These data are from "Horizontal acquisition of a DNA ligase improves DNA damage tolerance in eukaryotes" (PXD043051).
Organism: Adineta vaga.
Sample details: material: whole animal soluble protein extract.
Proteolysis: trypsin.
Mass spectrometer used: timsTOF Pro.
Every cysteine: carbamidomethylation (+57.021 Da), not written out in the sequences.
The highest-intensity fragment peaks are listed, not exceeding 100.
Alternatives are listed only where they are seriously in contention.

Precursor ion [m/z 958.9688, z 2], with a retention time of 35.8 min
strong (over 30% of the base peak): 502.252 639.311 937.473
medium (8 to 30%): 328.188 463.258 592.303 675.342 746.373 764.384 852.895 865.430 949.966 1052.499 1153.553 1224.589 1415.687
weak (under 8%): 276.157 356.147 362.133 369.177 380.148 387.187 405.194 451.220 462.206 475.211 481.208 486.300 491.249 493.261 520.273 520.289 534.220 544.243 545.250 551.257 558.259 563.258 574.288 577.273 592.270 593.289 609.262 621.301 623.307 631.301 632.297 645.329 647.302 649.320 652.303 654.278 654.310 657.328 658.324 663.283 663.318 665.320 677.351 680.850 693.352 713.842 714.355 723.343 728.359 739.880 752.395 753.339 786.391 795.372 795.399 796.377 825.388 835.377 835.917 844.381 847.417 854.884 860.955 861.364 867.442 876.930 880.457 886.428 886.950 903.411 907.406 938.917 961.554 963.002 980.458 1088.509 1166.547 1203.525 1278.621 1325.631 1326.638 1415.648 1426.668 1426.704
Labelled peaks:
276.157 → y2 +EK
405.194 → y3 +E
502.252 → y4 +P
639.311 → y5 +H
752.395 → y6 +I
880.457 → y7 +Q
937.473 → y8 +G
1052.499 → y9 +N(+0.98)
1153.553 → y10 +T
577.273 → y10²⁺
1224.589 → y11 +A
1325.631 → y12 +T
663.318 → y12²⁺
852.895 → y15²⁺ +EYS
592.303 → b5
693.352 → b6 +T
764.384 → b7 +A
865.430 → b8 +T
980.458 → b9 +N(+0.98)
1278.621 → b12 +GQI
1415.687 → b13 +H
387.187 → y3-H2O
621.301 → y5-H2O
654.310 → y12-H2O²⁺
844.381 → y15-NH3²⁺
574.288 → b5-H2O
675.342 → b6-H2O
746.373 → b7-H2O
847.417 → b8-H2O
949.966 → parent-H2O²⁺
356.147 → internal PEE
362.133 → internal EYS-H2O
380.148 → internal EYS
Best match: LVEYSTATN(+0.98)GQIHPEEK, near certain
Modified residues: deamidation on N9
Elemental formula: C83H129N21O31
Explained intensity: 61%
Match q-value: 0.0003
Protein: MICOS complex subunit MIC60 (EDS130_LOCUS19281, A0A816D6U7)
Residues: 413-429
Measured neutral mass: 1915.923 Da